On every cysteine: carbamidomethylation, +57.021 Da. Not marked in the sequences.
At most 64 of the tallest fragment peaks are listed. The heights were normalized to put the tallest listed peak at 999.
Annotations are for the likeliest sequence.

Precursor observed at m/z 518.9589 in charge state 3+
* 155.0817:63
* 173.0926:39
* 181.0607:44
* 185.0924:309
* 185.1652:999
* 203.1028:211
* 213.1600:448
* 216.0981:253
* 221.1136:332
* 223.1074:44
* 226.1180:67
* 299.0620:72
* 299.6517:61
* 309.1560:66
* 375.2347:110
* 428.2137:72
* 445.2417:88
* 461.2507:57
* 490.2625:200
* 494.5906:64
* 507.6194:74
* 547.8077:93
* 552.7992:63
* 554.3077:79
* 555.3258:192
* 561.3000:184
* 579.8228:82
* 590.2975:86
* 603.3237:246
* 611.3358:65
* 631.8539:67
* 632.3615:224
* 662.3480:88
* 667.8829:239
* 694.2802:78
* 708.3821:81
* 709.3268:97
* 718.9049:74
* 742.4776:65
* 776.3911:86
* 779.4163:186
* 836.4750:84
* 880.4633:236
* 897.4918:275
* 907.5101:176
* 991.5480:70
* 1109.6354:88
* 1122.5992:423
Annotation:
155.0817 int PG
173.0926 int AT
185.1652 a2
203.1028 y2-H2O
213.1600 b2
216.0981 int SQ
221.1136 y2
226.1180 int QP
428.2137 y5-H2O
445.2417 int SQKT
555.3258 b10++
632.3615 b12++
667.8829 b13++
880.4633 y9-H2O
1109.6354 b10
Proposed sequence: IVSQKTPRAQPGATT (0.90)
Modifications: none | Mass error: +1.5 ppm | Bond coverage: 4 of 14 | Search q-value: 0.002 | Taxon: Mus musculus | Stretches of unproven order: I1-V2, S3-Q10, P11-G12

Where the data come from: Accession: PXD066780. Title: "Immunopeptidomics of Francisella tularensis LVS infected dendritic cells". Proteolytic digestion was not part of the sample preparation. Spectra from Q Exactive.